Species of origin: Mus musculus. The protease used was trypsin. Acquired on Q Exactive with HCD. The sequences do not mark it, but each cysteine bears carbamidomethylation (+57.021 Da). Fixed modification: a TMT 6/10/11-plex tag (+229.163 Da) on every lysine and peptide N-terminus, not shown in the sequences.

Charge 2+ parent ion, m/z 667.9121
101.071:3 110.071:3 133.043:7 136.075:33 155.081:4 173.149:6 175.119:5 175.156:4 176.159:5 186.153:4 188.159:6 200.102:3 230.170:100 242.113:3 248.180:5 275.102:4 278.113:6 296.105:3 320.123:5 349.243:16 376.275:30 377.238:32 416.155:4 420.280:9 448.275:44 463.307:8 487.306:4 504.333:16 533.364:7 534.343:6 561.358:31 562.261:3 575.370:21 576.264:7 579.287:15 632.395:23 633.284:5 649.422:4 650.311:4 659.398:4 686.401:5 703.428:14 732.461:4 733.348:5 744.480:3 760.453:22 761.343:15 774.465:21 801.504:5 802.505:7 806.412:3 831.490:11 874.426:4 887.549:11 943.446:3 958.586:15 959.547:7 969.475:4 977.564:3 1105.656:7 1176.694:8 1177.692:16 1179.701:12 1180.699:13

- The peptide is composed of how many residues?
  Length: 8 residues.

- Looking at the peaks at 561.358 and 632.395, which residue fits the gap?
  Subtraction gives 71.037, which matches the residue mass of alanine (A) (71.037).

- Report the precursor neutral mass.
  The m/z less the proton mass (1.00728), all multiplied by 2, is 1333.810 Da.

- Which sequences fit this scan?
  FALAQAQK
Match confidence: confident
Runners-up: none

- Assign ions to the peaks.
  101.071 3 Q immonium
110.071 3 unknown
133.043 7 unknown
136.075 33 unknown
155.081 4 unknown
173.149 6 unknown
175.119 5 unknown
175.156 4 unknown
176.159 5 unknown
186.153 4 unknown
188.159 6 unknown
200.102 3 AQ internal
230.170 100 cleaved tag
242.113 3 unknown
248.180 5 unknown
275.102 4 unknown
278.113 6 unknown
296.105 3 unknown
320.123 5 unknown
349.243 16 a1
376.275 30 y1
377.238 32 b1
416.155 4 unknown
420.280 9 a2
448.275 44 b2
463.307 8 unknown
487.306 4 y2-NH3
504.333 16 y2
533.364 7 a3
534.343 6 unknown
561.358 31 b3
562.261 3 unknown
575.370 21 y3
576.264 7 unknown
579.287 15 unknown
632.395 23 b4
633.284 5 unknown
649.422 4 unknown
650.311 4 unknown
659.398 4 prec-NH3(2+)
686.401 5 y4-NH3
703.428 14 y4
732.461 4 a5
733.348 5 unknown
744.480 3 unknown
760.453 22 b5
761.343 15 unknown
774.465 21 y5
801.504 5 unknown
802.505 7 unknown
806.412 3 unknown
831.490 11 b6
874.426 4 unknown
887.549 11 y6
943.446 3 unknown
958.586 15 y7
959.547 7 b7
969.475 4 unknown
977.564 3 unknown
1105.656 7 unknown
1176.694 8 unknown
1177.692 16 unknown
1179.701 12 unknown
1180.699 13 unknown

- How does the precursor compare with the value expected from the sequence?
  The error is -2.0 ppm, given a calculated m/z of 667.9135.

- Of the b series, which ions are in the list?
  b1, b2, b3, b4, b5, b6 and b7.

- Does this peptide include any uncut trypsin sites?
  There are none.